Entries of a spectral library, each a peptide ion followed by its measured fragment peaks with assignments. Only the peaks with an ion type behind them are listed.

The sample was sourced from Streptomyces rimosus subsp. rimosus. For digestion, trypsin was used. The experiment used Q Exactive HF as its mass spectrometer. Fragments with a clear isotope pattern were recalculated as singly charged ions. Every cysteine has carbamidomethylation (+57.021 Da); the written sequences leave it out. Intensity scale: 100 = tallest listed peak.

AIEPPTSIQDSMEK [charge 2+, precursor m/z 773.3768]
129.103	9	y1-H2O
130.087	4	y1-NH3
147.113	10	y1
157.134	29	a2
171.113	3	internal PT-CO
181.097	3	internal PT-H2O
185.129	20	b2
199.108	4	internal PT
209.092	3	internal EP-H2O
216.098	2	internal QD-CO
227.104	2	internal EP
244.093	5	internal QD
258.145	2	y2-H2O
276.156	2	y2
296.161	3	b3-H2O
314.172	2	b3
407.196	2	y3
476.215	2	y4-H2O
609.254	4	y5
720.286	2	y6-NH3
737.315	5	y6
850.397	4	y7
937.430	8	y8
1038.482	7	y9
1117.517	4	y10-H2O
1135.532	36	y10
1214.575	6	y11-H2O
1232.587	100	y11
Reliability: very strong

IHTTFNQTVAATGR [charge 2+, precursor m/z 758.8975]
110.072	27	imm. H
158.093	2	y1-NH3
159.077	3	internal TG
175.120	10	y1
201.124	2	internal TV
221.105	2	internal HT-H2O
223.156	14	a2
230.116	2	internal QT
232.142	2	y2
239.115	12	internal HT
251.151	82	b2
333.192	3	y3
334.191	4	b3-H2O
352.199	14	b3
404.229	3	y4
435.238	2	b4-H2O
475.264	7	y5
574.330	5	y6
675.382	10	y7
803.434	5	y8
900.463	2	y9-NH3
917.483	19	y9
1064.552	21	y10
1147.591	4	y11-H2O
1165.602	45	y11
1248.636	20	y12-H2O
1266.648	100	y12
1385.694	35	y13-H2O
1403.704	24	y13
Reliability: very strong

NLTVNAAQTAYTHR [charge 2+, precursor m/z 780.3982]
110.071	31	imm. H
136.076	11	imm. Y
155.081	11	internal TA-H2O
158.092	9	y1-NH3
173.092	12	internal TA
173.128	14	internal TV-CO
175.120	72	y1
186.088	20	internal NA
200.103	9	internal AQ
200.140	40	a2
201.123	14	internal TV
228.135	39	b2
285.155	7	internal VNA
311.173	62	b3-H2O
329.183	15	b3
410.242	8	b4-H2O
413.228	17	y3
576.291	13	y4
748.378	31	y6
876.445	36	y7
947.479	32	y8
1018.513	27	y9
1132.555	100	y10
1231.631	13	y11
1315.636	7	y12-NH3
1332.675	27	y12
Reliability: very strong

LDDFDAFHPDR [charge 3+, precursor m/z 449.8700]
110.072	41	imm. H
112.088	4	imm. R-NH3
120.081	74	imm. F
158.093	8	y1-NH3
175.120	100	y1
201.124	12	a2
229.118	9	b2
378.130	10	internal DDF
387.201	53	y3
429.199	6	y7^2+
524.260	37	y4
671.325	26	y5
742.364	25	y6
857.392	19	y7
1004.460	7	y8
Reliability: very strong

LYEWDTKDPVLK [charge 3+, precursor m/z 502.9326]
129.103	62	y1-H2O
130.087	21	y1-NH3
136.076	100	imm. Y
147.113	39	y1
159.092	26	imm. W
249.161	35	a2
260.198	29	y2
456.320	46	y4
800.496	9	y7
915.526	10	y8
1101.603	12	y9
1212.624	11	y10-H2O
1230.644	8	y10
Reliability: very strong

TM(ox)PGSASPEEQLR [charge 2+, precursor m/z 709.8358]
101.071	3	imm. Q
175.119	13	y1
242.114	5	internal PGS
249.091	14	b2
313.151	4	internal PGSA
371.193	13	internal EQL
400.184	4	internal PGSAS
771.402	30	y6
858.432	17	y7
929.475	8	y8
1016.500	7	y9
1073.522	9	y10
1152.568	7	y11-H2O
1170.578	100	y11
Reliability: very strong